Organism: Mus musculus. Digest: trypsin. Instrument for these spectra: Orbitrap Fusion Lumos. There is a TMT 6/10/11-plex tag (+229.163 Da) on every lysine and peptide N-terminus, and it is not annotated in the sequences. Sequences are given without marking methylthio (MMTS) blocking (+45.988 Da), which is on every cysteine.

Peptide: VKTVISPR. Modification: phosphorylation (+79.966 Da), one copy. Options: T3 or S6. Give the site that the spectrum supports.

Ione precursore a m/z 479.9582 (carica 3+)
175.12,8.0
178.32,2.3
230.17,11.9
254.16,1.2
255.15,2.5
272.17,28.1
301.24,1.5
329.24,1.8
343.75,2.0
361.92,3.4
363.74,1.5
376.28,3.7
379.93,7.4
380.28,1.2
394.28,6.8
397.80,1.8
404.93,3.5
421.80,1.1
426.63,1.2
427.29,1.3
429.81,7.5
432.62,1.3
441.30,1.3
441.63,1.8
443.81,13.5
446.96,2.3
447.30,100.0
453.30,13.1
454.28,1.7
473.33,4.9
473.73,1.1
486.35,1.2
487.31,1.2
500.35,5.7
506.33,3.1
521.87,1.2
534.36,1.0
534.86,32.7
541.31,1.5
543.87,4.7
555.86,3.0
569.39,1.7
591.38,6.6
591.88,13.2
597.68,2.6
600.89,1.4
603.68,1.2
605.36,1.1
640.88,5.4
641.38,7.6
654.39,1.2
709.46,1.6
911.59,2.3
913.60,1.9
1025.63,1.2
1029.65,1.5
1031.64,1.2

b3++ at 394.28, b4++ at 443.81 and b5++ at 500.35: consistent with S6, not with T3. Localized to S6: VKTVIS(+79.97)PR.

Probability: 0.99
Interpreted peaks: precursor-H3PO4+++ = 447.30, b6-H3PO4++ = 534.86, y2+ = 272.17, b4++ = 443.81, cleaved tag = 230.17, y1+ = 175.12, b3++ = 394.28, b5++ = 500.35, y7-H3PO4++ = 506.33, y2-NH3+ = 255.15, b2++ = 343.75, b1+ = 329.24, y4-H3PO4+ = 454.28, a1+ = 301.24, y6-H3PO4+ = 654.39, y2-H2O+ = 254.16